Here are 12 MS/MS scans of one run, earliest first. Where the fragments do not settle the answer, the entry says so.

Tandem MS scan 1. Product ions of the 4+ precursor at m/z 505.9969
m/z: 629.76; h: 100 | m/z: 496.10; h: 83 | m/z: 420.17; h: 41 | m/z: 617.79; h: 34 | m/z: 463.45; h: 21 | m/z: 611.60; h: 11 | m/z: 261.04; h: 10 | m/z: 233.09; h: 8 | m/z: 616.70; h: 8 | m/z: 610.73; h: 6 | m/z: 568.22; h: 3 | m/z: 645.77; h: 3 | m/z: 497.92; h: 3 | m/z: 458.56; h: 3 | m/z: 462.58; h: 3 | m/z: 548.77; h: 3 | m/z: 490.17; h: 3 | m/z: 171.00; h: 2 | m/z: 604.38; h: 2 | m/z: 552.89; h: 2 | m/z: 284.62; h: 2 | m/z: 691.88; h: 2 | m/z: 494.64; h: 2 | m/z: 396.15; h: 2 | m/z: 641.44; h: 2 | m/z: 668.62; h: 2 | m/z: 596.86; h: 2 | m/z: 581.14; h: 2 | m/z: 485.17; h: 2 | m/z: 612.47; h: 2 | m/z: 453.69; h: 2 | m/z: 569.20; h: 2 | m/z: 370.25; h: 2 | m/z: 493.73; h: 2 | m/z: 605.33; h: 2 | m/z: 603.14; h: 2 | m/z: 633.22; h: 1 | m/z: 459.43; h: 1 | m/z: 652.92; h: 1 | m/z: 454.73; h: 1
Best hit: none found

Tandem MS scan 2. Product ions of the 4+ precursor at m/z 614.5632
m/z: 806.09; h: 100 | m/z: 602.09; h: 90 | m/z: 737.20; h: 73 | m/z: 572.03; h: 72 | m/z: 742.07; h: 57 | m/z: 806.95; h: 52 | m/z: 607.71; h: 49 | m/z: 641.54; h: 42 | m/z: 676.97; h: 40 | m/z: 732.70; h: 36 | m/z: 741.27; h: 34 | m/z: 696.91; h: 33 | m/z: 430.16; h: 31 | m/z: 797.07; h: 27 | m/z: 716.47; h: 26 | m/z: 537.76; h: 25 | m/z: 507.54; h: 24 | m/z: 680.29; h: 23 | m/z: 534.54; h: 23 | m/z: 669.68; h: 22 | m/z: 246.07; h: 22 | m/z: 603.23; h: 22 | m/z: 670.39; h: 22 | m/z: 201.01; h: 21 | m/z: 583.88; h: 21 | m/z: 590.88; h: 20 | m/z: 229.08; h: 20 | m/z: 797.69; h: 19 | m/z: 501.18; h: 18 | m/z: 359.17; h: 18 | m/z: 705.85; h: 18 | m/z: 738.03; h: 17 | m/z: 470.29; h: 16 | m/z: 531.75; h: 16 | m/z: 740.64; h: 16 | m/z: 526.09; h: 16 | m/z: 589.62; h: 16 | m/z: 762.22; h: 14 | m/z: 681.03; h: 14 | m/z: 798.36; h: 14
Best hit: not identified

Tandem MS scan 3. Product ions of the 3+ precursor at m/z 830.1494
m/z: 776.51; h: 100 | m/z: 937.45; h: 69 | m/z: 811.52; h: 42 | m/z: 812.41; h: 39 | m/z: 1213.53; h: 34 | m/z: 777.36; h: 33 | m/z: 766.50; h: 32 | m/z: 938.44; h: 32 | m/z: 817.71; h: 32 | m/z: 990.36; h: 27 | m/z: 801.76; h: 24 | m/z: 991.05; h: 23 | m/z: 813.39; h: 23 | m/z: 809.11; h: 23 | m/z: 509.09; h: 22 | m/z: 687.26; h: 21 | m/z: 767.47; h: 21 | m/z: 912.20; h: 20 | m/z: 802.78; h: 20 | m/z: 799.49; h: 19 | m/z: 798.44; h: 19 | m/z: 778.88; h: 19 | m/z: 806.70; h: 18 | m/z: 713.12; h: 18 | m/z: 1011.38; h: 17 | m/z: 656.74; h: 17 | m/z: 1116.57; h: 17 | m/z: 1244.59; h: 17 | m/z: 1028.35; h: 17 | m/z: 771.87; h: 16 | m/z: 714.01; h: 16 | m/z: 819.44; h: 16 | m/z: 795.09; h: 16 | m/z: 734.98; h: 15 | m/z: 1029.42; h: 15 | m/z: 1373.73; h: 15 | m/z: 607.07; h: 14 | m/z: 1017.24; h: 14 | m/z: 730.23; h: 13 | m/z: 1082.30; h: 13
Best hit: RPIPISTTAPPIQSPLPVIPHQ[+0.9840]K
Probability: 55%
Alternatives: another sequence or form (45%)
Peak labels: b(13)^2+ 687.26 | b(14)^2+ 730.23 | y(14)^2+ 776.51 | b(15)^2+ 778.88 | y(7) 819.44 | b(9) 937.45 | b(9) iso1 938.44 | b(19)^2+ 990.36 | y(10) 1116.57 | y(11) or b(12) 1244.59

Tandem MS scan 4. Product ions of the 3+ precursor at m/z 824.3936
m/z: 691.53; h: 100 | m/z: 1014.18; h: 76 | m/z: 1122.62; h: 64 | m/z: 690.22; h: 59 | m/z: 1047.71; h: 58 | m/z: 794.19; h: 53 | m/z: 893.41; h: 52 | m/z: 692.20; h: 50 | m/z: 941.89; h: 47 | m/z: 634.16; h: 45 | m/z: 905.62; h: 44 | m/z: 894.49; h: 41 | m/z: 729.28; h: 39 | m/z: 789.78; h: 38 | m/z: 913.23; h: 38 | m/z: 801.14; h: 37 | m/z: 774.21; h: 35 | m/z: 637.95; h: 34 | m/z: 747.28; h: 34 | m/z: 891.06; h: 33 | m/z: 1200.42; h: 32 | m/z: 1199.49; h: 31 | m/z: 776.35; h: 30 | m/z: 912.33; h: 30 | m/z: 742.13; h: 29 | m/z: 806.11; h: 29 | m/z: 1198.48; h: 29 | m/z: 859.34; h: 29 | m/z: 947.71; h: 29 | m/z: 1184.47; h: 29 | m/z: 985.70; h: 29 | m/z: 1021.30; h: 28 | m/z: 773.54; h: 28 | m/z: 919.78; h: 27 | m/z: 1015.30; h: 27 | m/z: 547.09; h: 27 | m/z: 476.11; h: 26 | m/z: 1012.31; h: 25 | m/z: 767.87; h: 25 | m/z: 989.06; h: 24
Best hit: AVYQDLQPVGSGAYGAVC[+57.0215]SAVDSR picked at isotope +1
Probability: 85%
Alternatives: another sequence or form (15%)
Theoretical neutral mass: 2469.1594 Da
Peak labels: y(4) 476.11 | y(5) 547.09 | y(6) 634.16 | b(6) 690.22 | y(15)^2+ 729.28 | b(16)^2+ 789.78 | y(7) 794.19 | y(18)^2+ 891.06 | y(8) 893.41 | y(19)^2+ 947.71 | b(20)-H2O^2+ 989.06 | y(10) 1021.30 | b(21)^2+ 1047.71 | y(11) 1184.47 | b(12)-NH3 1198.48 | y(23)^2+ 1200.42

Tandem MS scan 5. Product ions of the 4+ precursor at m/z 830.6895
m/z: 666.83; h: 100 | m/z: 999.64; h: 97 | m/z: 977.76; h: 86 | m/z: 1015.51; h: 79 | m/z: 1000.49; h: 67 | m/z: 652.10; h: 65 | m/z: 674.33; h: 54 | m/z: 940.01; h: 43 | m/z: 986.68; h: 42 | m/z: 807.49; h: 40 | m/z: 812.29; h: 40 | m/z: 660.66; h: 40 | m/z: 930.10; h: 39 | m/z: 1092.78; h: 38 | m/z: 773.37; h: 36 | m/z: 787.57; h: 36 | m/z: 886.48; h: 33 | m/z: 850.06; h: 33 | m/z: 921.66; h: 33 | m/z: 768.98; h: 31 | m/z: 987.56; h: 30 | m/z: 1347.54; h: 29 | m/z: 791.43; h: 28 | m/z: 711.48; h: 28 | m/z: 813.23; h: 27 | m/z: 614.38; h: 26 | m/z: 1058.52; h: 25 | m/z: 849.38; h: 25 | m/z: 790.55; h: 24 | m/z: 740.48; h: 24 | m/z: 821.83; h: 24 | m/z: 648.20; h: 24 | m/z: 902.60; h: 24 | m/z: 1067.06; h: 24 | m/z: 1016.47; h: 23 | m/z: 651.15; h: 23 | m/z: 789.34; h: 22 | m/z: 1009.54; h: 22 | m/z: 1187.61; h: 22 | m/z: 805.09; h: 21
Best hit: DDMVLPFEPVPVLEIPGIGNLPAVTVCDELK
Probability: 60%
Alternatives: another sequence or form (40%)
Peak labels: y(7)-H2O 789.34 | b(14)^2+ 791.43 | y(7) 807.49 | y(9) 977.76 | b(20)^2+ 1067.06 | y(11) 1187.61

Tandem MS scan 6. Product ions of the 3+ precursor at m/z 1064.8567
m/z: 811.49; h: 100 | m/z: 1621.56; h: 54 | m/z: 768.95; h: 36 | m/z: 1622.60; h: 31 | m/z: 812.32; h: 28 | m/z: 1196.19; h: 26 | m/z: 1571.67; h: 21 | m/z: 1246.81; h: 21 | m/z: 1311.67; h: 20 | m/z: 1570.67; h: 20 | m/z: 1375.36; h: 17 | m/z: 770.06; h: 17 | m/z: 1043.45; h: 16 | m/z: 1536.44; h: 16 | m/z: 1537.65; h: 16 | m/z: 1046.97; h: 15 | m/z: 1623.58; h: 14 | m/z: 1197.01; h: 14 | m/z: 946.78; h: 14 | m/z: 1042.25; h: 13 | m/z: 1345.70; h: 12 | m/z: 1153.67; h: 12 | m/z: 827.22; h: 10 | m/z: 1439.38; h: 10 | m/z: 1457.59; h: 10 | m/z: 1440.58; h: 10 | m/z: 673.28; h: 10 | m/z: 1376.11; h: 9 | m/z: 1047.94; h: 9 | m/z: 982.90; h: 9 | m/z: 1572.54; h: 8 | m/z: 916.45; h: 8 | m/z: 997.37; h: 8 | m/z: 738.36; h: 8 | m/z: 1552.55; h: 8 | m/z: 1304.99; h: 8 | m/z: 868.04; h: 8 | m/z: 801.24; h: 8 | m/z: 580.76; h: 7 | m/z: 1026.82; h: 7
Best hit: SPEEGAETPVYLALLPPDAEGPHGQFVQDK picked at isotope +1
Probability: 90%
Alternatives: n/a
Theoretical neutral mass: 3190.5459 Da
Peak labels: b(11)^2+ 580.76 | b(8) 801.24 | y(15)^2+ 811.49 | y(16)^2+ 868.04 | b(10) 997.37 | y(22)^2+ 1196.19 | y(23)^2+ 1246.81 | y(26)^2+ 1375.36 | b(14) 1457.59 | y(29)^2+ or b(15)-H2O 1552.55 | b(15) 1570.67 | b(15) iso1 1571.67 | y(15) 1621.56 | y(15) iso1 1622.60

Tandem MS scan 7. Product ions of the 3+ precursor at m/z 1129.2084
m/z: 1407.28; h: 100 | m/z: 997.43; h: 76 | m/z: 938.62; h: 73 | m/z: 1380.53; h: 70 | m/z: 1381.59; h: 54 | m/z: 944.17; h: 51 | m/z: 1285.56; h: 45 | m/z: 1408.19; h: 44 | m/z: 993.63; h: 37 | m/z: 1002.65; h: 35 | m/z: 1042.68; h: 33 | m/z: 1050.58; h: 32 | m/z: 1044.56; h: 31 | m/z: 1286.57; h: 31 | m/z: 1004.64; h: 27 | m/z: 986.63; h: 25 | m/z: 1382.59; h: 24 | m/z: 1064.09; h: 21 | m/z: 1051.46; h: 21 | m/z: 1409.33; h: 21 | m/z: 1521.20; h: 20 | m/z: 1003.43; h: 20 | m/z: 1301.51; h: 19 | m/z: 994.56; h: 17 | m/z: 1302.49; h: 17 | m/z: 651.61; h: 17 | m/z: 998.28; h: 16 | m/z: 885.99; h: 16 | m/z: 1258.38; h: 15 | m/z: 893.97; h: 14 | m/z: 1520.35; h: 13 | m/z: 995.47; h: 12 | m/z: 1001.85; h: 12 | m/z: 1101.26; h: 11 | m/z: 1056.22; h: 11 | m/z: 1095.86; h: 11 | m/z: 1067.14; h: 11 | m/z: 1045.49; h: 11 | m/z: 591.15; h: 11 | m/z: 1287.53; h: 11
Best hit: FILDGWHEM[+15.9949]EPENPLFQPSPSMNNLVAQK picked at isotope +1
Probability: 45%
Alternatives: another sequence or form (55%)
Peak labels: y(16)^2+ 885.99 | b(16)^2+ 986.63 | y(9) or y(26)^3+ 1004.64 | b(17)^2+ 1050.58 | y(19)^2+ 1056.22 | y(12) 1285.56 | y(12) iso1 1286.57 | b(26)^2+ 1520.35

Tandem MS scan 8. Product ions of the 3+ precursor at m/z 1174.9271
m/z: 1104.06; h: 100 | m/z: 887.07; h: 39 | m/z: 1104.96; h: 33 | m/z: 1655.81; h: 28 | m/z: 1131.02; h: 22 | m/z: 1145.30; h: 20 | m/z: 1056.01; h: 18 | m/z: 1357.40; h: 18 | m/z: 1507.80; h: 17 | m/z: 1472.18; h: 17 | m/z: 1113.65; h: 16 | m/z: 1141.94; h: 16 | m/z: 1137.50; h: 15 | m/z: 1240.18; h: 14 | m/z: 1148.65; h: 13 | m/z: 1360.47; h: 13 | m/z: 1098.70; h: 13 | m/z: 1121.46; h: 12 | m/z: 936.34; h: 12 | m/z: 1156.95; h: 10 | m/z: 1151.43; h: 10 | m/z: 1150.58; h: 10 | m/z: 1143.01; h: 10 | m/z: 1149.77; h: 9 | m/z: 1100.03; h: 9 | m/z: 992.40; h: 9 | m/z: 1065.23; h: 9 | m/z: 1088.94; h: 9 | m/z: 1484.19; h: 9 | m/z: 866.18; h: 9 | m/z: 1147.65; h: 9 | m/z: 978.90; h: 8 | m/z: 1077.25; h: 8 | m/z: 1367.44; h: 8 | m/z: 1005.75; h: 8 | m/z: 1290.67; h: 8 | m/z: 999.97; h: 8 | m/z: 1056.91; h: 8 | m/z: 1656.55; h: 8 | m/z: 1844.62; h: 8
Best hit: VLPAQATEYAFAFIQ[+0.9840]VPQDEDARTDAVDSVVR
Probability: 35%
Alternatives: another sequence or form (65%)
Peak labels: y(16)^2+ 887.07 | y(17)^2+ 936.34 | y(27)^3+ 1005.75 | y(30)^3+ 1104.06 | y(20)^2+ 1131.02 | y(31)^3+ 1141.94 | y(22)^2+ 1240.18 | y(24)^2+ 1357.40 | y(26)^2+ 1472.18 | y(27)^2+ 1507.80 | y(30)^2+ 1655.81

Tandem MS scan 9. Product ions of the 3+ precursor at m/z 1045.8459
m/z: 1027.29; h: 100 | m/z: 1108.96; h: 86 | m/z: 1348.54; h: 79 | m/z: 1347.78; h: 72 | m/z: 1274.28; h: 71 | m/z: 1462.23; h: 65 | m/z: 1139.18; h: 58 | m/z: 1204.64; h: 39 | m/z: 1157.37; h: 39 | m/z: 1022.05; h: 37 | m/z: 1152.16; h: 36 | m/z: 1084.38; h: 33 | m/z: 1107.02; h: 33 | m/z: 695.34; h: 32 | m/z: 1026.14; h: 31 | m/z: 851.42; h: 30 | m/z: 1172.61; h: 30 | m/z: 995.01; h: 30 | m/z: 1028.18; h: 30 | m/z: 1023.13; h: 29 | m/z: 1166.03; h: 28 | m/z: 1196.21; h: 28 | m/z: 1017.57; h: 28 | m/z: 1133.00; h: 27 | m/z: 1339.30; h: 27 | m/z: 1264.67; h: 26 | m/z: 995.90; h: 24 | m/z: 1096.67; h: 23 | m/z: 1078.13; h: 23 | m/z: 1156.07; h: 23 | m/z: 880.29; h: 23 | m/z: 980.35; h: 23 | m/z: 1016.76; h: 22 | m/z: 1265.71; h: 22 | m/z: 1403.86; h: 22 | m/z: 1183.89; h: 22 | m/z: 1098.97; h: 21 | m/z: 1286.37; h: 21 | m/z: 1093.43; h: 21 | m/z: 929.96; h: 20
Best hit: VIDIFDTDGNGEVDFKEFIEGVSQFSVK picked at isotope +1
Probability: 65%
Alternatives: VIDIFDTDGN[+0.9840]GEVDFKEFIEGVSQFSVK (15%); another sequence or form (20%)
The 1 Da shift has two readings: isotope or deamidation.
Peak labels (best match): y(6) 695.34 | y(8) 851.42 | y(15)^2+ 880.29 | y(16)^2+ 929.96 | y(9) 980.35 | b(19)^2+ 1078.13 | y(10) 1093.43 | y(20)^2+ 1108.96 | y(21)^2+ 1166.03 | y(23)^2+ 1274.28 | y(24)^2+ 1347.78

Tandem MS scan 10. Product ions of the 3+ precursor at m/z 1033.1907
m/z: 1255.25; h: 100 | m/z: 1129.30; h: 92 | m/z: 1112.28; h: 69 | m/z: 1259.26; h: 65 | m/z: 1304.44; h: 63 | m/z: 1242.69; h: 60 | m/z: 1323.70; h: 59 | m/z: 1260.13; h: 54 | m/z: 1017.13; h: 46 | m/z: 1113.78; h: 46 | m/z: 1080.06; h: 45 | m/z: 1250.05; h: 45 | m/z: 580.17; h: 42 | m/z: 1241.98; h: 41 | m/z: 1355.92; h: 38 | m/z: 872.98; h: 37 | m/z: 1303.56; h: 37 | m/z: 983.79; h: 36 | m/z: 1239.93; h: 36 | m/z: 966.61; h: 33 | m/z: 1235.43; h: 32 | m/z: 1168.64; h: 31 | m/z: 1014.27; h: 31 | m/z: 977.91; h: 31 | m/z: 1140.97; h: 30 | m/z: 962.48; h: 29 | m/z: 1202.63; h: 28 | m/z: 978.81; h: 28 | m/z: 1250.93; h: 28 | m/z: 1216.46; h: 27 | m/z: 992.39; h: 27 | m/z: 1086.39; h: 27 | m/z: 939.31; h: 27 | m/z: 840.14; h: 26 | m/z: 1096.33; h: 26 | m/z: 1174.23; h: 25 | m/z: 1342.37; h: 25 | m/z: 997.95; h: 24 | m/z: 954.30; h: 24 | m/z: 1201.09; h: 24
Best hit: none found

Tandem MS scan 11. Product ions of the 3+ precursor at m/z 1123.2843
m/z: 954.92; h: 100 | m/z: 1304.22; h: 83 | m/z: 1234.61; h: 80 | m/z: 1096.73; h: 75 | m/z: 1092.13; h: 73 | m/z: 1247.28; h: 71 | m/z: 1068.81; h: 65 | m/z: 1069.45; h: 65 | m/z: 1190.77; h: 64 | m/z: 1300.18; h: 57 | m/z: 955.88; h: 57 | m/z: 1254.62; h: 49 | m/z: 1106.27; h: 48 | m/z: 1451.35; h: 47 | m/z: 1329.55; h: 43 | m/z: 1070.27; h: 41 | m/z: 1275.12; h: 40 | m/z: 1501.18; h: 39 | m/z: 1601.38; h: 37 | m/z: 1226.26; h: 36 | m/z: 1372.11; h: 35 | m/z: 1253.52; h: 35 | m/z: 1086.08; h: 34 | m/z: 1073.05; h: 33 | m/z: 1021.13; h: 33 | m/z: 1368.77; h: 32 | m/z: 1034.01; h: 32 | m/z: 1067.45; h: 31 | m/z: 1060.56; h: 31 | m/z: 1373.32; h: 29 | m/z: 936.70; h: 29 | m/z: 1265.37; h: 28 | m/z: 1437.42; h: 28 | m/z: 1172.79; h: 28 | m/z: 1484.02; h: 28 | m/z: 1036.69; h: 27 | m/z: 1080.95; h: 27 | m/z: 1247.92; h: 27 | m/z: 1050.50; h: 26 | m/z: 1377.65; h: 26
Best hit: VSTLDSASILLMVQGTVTAIIPSAHAEIPLYR picked at isotope +1
Probability: 30%
Alternatives: another sequence or form (70%)
Peak labels: y(18)^2+ 954.92 | y(20)^2+ 1068.81 | y(9) 1069.45 | y(9) iso1 1070.27 | b(22)^2+ 1106.27 | y(22)^2+ 1190.77 | y(23)^2+ 1247.28 | y(11) 1253.52 | y(24)^2+ 1304.22 | y(28)^2+ 1484.02

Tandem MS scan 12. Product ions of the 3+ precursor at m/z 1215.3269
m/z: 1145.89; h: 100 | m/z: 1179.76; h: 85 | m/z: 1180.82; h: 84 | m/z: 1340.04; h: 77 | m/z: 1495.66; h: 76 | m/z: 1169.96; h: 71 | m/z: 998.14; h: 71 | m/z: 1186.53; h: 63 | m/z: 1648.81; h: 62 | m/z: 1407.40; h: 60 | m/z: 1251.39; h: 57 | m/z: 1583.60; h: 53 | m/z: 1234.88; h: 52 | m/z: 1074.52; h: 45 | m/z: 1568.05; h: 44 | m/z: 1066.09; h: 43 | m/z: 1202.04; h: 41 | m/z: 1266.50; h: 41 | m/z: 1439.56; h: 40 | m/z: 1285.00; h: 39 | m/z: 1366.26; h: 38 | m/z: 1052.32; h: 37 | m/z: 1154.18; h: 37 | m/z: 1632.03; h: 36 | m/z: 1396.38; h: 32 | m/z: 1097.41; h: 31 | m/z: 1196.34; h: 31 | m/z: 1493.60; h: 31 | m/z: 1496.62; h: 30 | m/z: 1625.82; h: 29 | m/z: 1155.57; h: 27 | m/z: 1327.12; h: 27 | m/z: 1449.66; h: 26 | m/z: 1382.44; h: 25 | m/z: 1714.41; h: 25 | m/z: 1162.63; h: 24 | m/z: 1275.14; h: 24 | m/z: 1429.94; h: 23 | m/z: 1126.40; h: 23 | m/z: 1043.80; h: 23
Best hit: KSPVLQYLFFLAQIPIAMSPLSNNSLFLEYAK picked at isotope +1
Probability: 55%
Alternatives: another sequence or form (45%)
Peak labels: y(18)^2+ 998.14 | b(19)^2+ 1074.52 | y(21)^2+ 1154.18 | b(21)^2+ 1179.76 | y(23)-H2O^2+ 1275.14 | y(13) 1495.66 | y(13) iso1 1496.62 | b(29)^2+ 1632.03 | b(14) 1648.81 | y(30)^2+ 1714.41

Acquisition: The protease used was trypsin. Fragmentation: CID. MS2 resolution: low (0.5 m/z tolerance).